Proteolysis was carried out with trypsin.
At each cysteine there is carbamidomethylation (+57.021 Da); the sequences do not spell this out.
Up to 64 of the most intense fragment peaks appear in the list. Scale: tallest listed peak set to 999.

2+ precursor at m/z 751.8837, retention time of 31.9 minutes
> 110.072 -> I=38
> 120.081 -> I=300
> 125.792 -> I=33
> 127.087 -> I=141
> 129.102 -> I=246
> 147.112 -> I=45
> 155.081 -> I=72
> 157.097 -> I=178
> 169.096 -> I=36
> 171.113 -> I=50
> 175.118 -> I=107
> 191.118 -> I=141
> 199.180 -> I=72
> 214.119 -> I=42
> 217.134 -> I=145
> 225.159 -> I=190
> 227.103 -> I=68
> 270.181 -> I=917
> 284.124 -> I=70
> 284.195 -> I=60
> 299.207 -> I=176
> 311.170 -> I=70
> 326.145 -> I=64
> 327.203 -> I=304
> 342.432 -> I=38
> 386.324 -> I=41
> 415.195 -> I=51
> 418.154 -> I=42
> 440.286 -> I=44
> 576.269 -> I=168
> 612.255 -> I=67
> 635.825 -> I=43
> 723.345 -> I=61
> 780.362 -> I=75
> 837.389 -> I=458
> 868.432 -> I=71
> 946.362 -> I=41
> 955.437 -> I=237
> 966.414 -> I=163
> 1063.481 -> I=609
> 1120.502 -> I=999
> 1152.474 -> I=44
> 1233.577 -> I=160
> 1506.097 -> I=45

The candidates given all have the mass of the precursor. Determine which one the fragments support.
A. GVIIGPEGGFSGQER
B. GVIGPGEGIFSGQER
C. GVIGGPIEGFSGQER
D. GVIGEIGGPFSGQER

A fits best.

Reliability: 99%
Explained peaks: 1120.502: y11 | 270.181: b3 | 1063.481: y10 | 837.389: y8 | 120.081: imm F | 129.102: a2 | 157.097: b2 | 576.269: y5 | 966.414: y9 | 1233.577: y12 | 127.087: int. GP-CO | 175.118: y1 | 780.362: y7 | 155.081: int. GP | 284.124: int. GPE | 227.103: int. PE | 723.345: y6 | 284.195: int. IIG | 415.195: y3-NH3 | 171.113: int. IG | 440.286: b5